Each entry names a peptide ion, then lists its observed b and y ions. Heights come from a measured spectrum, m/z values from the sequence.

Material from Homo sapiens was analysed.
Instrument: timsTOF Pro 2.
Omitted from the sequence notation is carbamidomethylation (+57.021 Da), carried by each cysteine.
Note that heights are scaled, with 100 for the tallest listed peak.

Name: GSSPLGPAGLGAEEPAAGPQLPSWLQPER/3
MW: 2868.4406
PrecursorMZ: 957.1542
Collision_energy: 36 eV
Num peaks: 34
329.1456 82 b4
401.2143 74 y3
442.2296 70 b5
499.2511 51 b6
506.7642 64 y8++
529.2729 29 y4
563.3062 60 y9++
596.3038 34 b7
642.3569 30 y5
667.3409 32 b8
675.8619 51 y11++
704.3726 56 y12++
724.3624 44 b9
739.8912 73 y13++
823.9361 100 y15++
828.4363 24 y6
837.4465 75 b10
888.4574 73 y16++
894.4680 27 b11
915.4683 45 y7
988.4973 55 y18++
1012.5211 57 y8
1017.0080 47 y19++
1073.5500 35 y20++
1094.5476 22 b13
1102.0608 12 y21++
1125.6051 14 y9
1186.1057 48 y23++
1214.6165 13 y24++
1223.5902 40 b14
1319.6848 62 y26++
1350.7164 23 y11
1391.6802 52 b16
1407.7379 26 y12

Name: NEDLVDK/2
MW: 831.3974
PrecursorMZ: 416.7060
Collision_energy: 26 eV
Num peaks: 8
244.0928 25 b2
262.1397 55 y2
359.1198 71 b3
361.2082 100 y3
474.2922 56 y4
589.3192 66 y5
686.2991 12 b6
718.3618 10 y6

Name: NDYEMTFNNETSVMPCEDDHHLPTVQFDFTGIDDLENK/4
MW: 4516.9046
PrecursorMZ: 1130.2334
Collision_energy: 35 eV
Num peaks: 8
230.0771 76 b2
393.1405 73 b3
522.1830 100 b4
754.2712 39 b6
771.3596 76 y13++
846.4203 100 y7
1004.4895 85 y9
1446.5479 76 b12

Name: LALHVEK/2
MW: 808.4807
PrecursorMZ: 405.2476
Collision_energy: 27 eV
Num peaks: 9
276.1554 30 y2
298.2125 45 b3
375.2238 24 y3
435.2714 51 b4
512.2827 81 y4
534.3398 16 b5
625.3668 100 y5
663.3824 27 b6
696.4039 75 y6